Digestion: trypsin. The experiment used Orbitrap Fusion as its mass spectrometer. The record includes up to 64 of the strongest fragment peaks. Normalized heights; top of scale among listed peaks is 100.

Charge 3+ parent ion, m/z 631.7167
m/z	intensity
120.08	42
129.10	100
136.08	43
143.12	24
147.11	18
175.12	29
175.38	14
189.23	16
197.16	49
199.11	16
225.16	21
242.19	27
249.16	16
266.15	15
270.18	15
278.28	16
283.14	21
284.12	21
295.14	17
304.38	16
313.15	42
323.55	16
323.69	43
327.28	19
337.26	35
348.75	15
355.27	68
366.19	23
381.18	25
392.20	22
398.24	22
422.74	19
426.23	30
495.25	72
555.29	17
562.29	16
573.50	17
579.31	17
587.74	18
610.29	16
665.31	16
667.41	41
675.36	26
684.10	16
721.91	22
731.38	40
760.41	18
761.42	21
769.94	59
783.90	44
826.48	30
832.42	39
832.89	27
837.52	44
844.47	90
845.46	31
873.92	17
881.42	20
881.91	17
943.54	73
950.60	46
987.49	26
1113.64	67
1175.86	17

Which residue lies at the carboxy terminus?
Lysine, i.e. K.

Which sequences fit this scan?
1. KLIPTNLGIVLVHGYQK [99%]

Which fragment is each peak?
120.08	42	unassigned
129.10	100	y1-H2O
136.08	43	imm(Y)
143.12	24	unassigned
147.11	18	y1
175.12	29	unassigned
175.38	14	unassigned
189.23	16	unassigned
197.16	49	unassigned
199.11	16	internal PT
225.16	21	b2-NH3
242.19	27	b2
249.16	16	unassigned
266.15	15	unassigned
270.18	15	internal GIV
278.28	16	unassigned
283.14	21	unassigned
284.12	21	unassigned
295.14	17	internal PTN-H2O
304.38	16	unassigned
313.15	42	internal PTN
323.55	16	unassigned
323.69	43	unassigned
327.28	19	a3
337.26	35	b3-H2O
348.75	15	unassigned
355.27	68	b3
366.19	23	y6(2+)
381.18	25	unassigned
392.20	22	unassigned
398.24	22	internal NLGI
422.74	19	y7(2+)
426.23	30	internal IPTN
495.25	72	y4
555.29	17	unassigned
562.29	16	unassigned
573.50	17	unassigned
579.31	17	unassigned
587.74	18	unassigned
610.29	16	unassigned
665.31	16	unassigned
667.41	41	b6
675.36	26	unassigned
684.10	16	unassigned
721.91	22	unassigned
731.38	40	y6
760.41	18	unassigned
761.42	21	y14-NH3(2+)
769.94	59	y14(2+)
783.90	44	unassigned
826.48	30	y15(2+)
832.42	39	unassigned
832.89	27	unassigned
837.52	44	b8
844.47	90	y7
845.46	31	unassigned
873.92	17	unassigned
881.42	20	unassigned
881.91	17	unassigned
943.54	73	y8
950.60	46	b9
987.49	26	unassigned
1113.64	67	y10
1175.86	17	unassigned

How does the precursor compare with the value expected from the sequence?
The m/z calculates to 631.7155, so the error is +1.9 ppm.

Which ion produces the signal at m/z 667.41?
For m/z 667.41, the assignment is b6: the first 6 residues (KLIPTN), charge 1+.